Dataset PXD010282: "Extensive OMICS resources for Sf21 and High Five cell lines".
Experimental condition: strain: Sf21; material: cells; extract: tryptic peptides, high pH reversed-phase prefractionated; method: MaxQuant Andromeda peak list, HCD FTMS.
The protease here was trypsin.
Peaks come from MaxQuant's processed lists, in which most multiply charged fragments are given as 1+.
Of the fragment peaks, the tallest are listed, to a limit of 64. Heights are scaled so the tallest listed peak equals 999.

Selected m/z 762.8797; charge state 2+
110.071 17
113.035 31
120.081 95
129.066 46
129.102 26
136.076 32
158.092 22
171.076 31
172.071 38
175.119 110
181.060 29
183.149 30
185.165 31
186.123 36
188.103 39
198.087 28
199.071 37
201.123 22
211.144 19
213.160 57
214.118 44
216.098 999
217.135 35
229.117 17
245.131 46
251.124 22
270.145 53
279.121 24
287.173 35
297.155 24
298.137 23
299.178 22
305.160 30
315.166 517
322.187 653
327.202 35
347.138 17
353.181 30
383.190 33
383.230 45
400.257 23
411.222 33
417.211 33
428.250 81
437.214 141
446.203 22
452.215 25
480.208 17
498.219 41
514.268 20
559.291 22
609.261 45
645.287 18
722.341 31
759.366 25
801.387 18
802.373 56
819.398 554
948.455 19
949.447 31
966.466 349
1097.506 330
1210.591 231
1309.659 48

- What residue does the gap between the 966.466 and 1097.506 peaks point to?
  They sit 131.040 apart, and that matches methionine (M) (residue mass 131.040).

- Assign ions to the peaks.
  120.08 [imm F], 158.09 [y1-17], 175.12 [y1], 183.15 [PL-28 internal], 185.17 [VL-28 internal], 186.12 [NV-28 internal], 188.10 [a2], 198.09 [b2-18], 199.07 [b2-17], 211.14 [PL internal], 213.16 [VL internal], 214.12 [NV internal], 216.10 [b2], 217.14 [LM-28 internal], 245.13 [LM internal], 287.17 [a3], 297.16 [b3-18], 298.14 [b3-17], 305.16 [y2-17], 315.17 [b3], 322.19 [y2], 327.20 [NVL internal], 383.19 [PLGD internal], 400.26 [a4], 411.22 [b4-17], 428.25 [b4], 437.21 [y3], 498.22 [PLGDD internal], 559.29 [b5], 609.26 [y5], 645.29 [PLGDDF internal], 722.34 [y6], 801.39 [y7-18], 802.37 [y7-17], 819.40 [y7], 948.46 [y8-18], 949.45 [y8-17], 966.47 [y8], 1097.51 [y9], 1210.59 [y10], 1309.66 [y11]

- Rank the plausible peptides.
  TNVLMFPLGDDFR
Conf.: very high, 99%